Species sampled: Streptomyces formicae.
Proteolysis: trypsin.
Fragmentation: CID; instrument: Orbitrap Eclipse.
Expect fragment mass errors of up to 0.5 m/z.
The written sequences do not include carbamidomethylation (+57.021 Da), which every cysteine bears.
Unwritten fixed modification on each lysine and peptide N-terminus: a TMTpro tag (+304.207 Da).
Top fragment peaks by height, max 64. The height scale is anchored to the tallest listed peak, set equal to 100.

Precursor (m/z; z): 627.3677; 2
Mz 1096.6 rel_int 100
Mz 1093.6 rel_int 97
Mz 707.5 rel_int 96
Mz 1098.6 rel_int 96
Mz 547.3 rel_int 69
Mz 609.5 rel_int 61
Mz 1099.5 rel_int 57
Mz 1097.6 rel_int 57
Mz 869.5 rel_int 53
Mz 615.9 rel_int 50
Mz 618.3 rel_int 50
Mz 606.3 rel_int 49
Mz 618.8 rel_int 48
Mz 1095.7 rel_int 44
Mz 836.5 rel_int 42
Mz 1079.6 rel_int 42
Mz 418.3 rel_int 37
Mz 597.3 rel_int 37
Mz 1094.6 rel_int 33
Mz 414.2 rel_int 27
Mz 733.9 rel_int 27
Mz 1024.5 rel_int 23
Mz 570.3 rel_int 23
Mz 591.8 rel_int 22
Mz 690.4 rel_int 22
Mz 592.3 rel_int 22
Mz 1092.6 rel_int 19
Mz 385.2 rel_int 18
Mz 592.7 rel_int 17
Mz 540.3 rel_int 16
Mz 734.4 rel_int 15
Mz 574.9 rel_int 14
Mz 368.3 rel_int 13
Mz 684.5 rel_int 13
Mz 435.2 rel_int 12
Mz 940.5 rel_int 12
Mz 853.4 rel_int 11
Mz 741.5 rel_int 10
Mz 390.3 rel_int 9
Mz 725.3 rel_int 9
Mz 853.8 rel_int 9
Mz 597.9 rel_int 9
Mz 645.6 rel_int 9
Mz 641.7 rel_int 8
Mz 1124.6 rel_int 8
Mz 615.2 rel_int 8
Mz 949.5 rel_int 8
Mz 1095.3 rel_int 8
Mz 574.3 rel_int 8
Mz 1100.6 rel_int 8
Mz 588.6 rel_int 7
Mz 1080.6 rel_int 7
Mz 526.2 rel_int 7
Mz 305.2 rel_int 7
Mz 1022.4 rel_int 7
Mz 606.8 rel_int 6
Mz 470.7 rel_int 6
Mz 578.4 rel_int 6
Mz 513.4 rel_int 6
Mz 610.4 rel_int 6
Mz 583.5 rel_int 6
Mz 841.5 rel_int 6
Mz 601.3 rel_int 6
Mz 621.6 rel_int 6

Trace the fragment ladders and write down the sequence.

The precursor appears at m/z 627.3677 with charge 2+; its neutral mass is 1252.721 Da.

For the y series, read from the C-terminus and start from water plus a proton (19.018):
y ion 385.2: +366.2 = unidentified residues
y ion 513.4: +128.2 = Q
y ion 570.3: +56.9 = G
y ion 707.5: +137.2 = H
y ion 836.5: +129.0 = E
Taking the last y ion from MH+ leaves 417.2 = L/I with the terminal +304.21

b ions read from the N-terminal end; the starting point is a proton (1.007):
b1 418.3: +417.3 = L/I with the terminal +304.21
b2 547.3: +129.0 = E
b3 684.5: +137.2 = H
b4 741.5: +57.0 = G
b5 869.5: +128.0 = Q
b7 1079.6: +210.1 = perhaps L/I + P (order unknown)
Interval from the last b ion to the full peptide (MH+ less H2O): 156.1 = R

Reading, N- to C-terminus: LEHGQ<gap 210.1>R (unresolved stretches are given as masses). L = Leu or Ile.

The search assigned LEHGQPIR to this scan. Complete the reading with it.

210.1 = PI (calculated 210.137)
Total: 1252.721 Da calculated, 1252.721 Da from the precursor.

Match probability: 99%
Fragment annotation: 707.5 -> y6 | 547.3 -> b2 | 869.5 -> b5 | 618.3 -> precursor-H2O++ | 836.5 -> y7 | 1079.6 -> b7 | 418.3 -> b1 | 570.3 -> y5 | 690.4 -> y6-NH3 | 385.2 -> y3 | 368.3 -> y3-NH3 | 684.5 -> b3 | 435.2 -> b5++ | 741.5 -> b4 | 390.3 -> a1 | 949.5 -> b6-NH3 | 1080.6 -> b7 13C | 513.4 -> y4 | 841.5 -> a5